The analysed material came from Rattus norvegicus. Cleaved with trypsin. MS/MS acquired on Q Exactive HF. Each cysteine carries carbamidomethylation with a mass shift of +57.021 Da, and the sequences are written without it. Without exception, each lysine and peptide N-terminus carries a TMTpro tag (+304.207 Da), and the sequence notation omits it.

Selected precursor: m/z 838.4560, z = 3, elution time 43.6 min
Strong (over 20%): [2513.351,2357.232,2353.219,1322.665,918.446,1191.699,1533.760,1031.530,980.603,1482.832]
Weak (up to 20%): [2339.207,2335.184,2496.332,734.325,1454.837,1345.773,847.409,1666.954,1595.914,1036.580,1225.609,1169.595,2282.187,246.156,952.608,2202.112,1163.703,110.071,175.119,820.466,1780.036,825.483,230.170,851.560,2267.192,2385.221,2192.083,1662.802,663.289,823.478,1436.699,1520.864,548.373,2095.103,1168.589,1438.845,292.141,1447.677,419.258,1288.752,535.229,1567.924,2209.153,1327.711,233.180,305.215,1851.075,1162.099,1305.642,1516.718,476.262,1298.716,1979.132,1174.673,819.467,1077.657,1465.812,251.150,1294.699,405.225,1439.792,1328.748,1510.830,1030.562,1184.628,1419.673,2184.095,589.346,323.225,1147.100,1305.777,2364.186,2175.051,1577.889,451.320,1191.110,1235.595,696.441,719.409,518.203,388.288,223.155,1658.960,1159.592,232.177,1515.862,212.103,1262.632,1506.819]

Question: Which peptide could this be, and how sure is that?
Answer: NKEPNPGHLAIAQCEAR
Chance of being right: 99%
Other candidates: n/a

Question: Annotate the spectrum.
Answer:
110.07	immonium H
175.12	y1
212.10	int PN
223.16	int HL-CO
246.16	y2
251.15	int HL
292.14	int PGH
305.22	intact tag
405.23	int PGHL
419.26	b1
476.26	int PGHLA
518.20	y4-NH3
535.23	y4
589.35	int PGHLAI
663.29	y5
734.33	y6
847.41	y7
851.56	b2
918.45	y8
952.61	a3
980.60	b3
1031.53	y9
1077.66	b4
1163.70	a5
1168.59	y10
1174.67	b5-NH3
1191.70	b5
1225.61	y11
1288.75	b6
1305.64	y12-NH3
1322.67	y12
1328.75	b7-NH3
1345.77	b7
1419.67	y13-NH3
1436.70	y13
1454.84	a8
1465.81	b8-NH3
1482.83	b8
1533.76	y14
1567.92	a9
1595.91	b9
1662.80	y15
1666.95	b10
1780.04	b11
1851.08	b12
1979.13	b13
2095.10	y16
2513.35	prec

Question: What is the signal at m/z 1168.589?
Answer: The ion at m/z 1168.589 is y10, corresponding to the last 10 residues (HLAIAQCEAR), charge 1+.

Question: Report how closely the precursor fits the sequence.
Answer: Calculated m/z 838.4561 implies an error of -0.2 ppm.

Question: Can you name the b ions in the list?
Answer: b1, b2, b3, b4, b5, b6, b7, b8, b9, b10, b11, b12 and b13.